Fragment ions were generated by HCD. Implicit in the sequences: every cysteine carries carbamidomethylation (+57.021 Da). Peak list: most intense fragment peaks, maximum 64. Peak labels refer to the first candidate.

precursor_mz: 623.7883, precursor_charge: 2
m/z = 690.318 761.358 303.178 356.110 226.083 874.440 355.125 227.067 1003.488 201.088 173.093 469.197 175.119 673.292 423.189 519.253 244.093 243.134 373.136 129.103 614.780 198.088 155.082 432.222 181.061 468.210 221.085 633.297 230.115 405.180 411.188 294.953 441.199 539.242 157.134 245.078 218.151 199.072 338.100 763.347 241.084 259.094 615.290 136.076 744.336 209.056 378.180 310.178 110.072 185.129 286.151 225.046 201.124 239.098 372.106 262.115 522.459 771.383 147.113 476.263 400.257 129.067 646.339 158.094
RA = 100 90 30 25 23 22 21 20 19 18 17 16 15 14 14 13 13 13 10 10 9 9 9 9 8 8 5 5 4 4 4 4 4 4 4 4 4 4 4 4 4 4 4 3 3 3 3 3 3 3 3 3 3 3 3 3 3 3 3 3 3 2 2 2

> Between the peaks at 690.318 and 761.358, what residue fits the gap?
Observed difference: 71.040. Matching residue: alanine (A). Residue mass: 71.037.

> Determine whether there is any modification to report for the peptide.
The answer is no.

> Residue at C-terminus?
Arginine, written R.

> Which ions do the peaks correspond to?
y1 +R = 175.119; y2 +Q = 303.178; y3 +E = 432.222; y4 +S = 519.253; y5 +N = 633.297; y6 +G = 690.318; y7 +A = 761.358; y8 +L = 874.440; y9 +E = 1003.488; b2 +QD = 244.093; b3 +E = 373.136; y1-NH3 = 158.094; y2-NH3 = 286.151; y5-H2O = 615.290; y6-NH3 = 673.292; y7-NH3 = 744.336; b2-H2O = 226.083; b2-NH3 = 227.067; b3-H2O = 355.125; b3-NH3 = 356.110; b4-H2O = 468.210; b4-NH3 = 469.197; b5-H2O = 539.242; precursor-H2O^2 = 614.780; internal AG = 129.067; internal LA-CO = 157.134; internal LA = 185.129; internal EL = 243.134; internal DE = 245.078

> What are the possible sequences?
QDELAGNSEQR, probability 99%

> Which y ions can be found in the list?
y1, y2, y3, y4, y5, y6, y7, y8 and y9.

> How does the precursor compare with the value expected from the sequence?
Expected m/z 623.7866; deviation +2.8 ppm.